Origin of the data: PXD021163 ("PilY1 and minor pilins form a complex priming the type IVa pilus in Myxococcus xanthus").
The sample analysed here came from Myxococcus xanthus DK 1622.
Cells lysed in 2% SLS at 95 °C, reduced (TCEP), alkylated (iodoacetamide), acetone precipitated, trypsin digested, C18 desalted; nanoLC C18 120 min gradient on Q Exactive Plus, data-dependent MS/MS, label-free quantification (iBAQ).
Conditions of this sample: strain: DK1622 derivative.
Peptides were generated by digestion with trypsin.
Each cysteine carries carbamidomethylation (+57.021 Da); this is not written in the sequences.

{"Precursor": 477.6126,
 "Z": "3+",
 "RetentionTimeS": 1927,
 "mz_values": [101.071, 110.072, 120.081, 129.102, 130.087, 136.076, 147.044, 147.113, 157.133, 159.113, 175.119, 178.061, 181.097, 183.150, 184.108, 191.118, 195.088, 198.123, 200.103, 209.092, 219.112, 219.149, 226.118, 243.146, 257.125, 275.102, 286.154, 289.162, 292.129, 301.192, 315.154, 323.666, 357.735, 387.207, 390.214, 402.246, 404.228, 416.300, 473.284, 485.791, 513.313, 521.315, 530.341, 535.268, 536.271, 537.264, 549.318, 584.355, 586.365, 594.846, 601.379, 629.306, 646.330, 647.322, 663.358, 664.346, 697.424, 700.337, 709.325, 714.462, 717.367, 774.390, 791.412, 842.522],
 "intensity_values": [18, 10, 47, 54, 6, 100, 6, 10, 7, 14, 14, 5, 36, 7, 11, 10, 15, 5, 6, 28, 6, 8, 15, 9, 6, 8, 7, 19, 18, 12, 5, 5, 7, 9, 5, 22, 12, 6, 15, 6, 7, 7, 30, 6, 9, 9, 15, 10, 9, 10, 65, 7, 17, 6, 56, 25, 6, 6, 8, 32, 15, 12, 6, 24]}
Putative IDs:
  NKFAQGALANLRK (confidence 99%)
Mods: none | Elemental formula: C63H107N21O17 | Calculated monoisotopic mass: 1429.8154 Da | Precursor error: +0.4 ppm | Explained intensity: 45% | Bond coverage: 10 of 12 | Protein: 3-hydroxyacyl-CoA dehydrogenase (MXAN_5136, Q1D233) | Position in protein: 54-66 | Species: Myxococcus xanthus | Order not fixed by the main ion series: N1-K2, L11-R12
Explained peaks: imm Q 101.071, imm F 120.081, y1-18 129.102, y1-17 130.087, y1 147.113, b2-17 226.118, b2 243.146, int. AQG 257.125, b5-18^2 286.154, y5^2 301.192, b6-17^2 315.154, b6^2 323.666, y6^2 357.735, b3 390.214, y3 416.300, y9^2 485.791, y4-17 513.313, y10^2 521.315, y4 530.341, y5-17 584.355, y11^2 594.846, y5 601.379, b6-17 629.306, b6 646.330, b7-17 700.337, y6 714.462, b7 717.367, y8 842.522
Probable second peptide in the scan: YQNFIGGR (2+), giving y1 175.119, y3 289.162, b2 292.129, y4 402.246, y5 549.318, y6 663.358, y7 791.412